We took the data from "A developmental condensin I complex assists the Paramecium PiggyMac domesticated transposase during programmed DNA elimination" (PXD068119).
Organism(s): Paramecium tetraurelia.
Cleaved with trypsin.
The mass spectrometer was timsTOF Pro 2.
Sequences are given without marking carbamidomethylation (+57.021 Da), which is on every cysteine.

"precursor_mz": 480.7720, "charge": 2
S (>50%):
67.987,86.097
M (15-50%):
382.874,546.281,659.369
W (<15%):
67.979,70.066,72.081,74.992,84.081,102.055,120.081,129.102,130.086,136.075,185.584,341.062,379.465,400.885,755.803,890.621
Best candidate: TSILIEER (0.90)
Modifications: none; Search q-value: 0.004; Measured neutral mass: 959.529 Da; Order not shown by the fragments: T1-I3, I5-R8
Peaks accounted for:
mz,ion
86.097,immonium L/I
102.055,immonium E
546.281,y4
659.369,y5